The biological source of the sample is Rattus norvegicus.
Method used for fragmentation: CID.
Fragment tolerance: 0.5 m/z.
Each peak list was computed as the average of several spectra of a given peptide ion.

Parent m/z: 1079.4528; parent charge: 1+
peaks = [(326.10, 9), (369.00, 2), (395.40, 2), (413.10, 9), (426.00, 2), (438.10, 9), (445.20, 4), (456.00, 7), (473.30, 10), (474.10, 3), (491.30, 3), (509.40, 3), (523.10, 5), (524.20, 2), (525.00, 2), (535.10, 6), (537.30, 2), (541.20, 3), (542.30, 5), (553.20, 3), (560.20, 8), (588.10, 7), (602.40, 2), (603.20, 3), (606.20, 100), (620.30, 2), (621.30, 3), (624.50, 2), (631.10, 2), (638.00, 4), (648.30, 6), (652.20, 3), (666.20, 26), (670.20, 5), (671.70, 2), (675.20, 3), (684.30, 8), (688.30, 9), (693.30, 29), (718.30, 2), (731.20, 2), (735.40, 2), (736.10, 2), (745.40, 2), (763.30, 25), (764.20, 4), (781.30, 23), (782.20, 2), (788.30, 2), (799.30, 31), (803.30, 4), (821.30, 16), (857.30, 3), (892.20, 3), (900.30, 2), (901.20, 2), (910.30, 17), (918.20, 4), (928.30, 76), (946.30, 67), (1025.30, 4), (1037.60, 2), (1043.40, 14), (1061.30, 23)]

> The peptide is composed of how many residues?
The peptide has 10 residues.

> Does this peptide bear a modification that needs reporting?
No reportable modification.

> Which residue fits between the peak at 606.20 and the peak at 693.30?
With a residue mass of 87.03, serine (S) matches the gap of 87.10.

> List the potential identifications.
EEGASPLDFD, confident

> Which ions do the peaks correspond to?
- 553.20: b6-H2O
- 606.20: y5
- 666.20: b7-H2O
- 684.30: b7
- 693.30: y6
- 781.30: b8-H2O
- 782.20: b8-H2O isotope
- 799.30: b8
- 821.30: y8
- 928.30: b9-H2O
- 946.30: b9
- 1061.30: precursor-H2O

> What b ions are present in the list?
b7, b8 and b9.

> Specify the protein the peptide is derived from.
Vesicle-fusing ATPase (Nsf, Q9QUL6), residues 735 to 744.